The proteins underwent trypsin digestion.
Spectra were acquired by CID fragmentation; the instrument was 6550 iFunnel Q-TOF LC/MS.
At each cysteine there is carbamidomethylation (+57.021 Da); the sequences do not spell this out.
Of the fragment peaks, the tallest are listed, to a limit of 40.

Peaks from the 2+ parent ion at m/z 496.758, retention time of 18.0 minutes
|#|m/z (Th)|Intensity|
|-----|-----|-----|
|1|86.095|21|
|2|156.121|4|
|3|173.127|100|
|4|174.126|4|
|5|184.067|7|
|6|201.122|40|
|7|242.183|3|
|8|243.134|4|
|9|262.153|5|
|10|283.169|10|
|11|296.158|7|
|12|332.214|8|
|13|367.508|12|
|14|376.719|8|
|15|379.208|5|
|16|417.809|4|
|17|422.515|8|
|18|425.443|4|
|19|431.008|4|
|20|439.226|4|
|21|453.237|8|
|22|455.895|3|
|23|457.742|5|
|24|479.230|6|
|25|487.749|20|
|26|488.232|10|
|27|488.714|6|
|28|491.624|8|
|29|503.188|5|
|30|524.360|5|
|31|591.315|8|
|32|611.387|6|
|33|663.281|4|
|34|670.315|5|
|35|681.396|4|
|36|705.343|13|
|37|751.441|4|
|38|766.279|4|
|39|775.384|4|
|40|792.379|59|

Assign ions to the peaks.
262.153 -> y2 +SR | 591.315 -> y5 +DTL | 296.158 -> y5(2+) | 705.343 -> y6 +N | 792.379 -> y7 +S | 453.237 -> y8(2+) +I | 201.122 -> b2 +SI | 173.127 -> a2 | 487.749 -> precursor-18(2+) | 488.232 -> precursor-17(2+) | 86.095 -> imm(L/I)

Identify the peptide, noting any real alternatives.
SISNDTLSR
Posterior probability: 0.90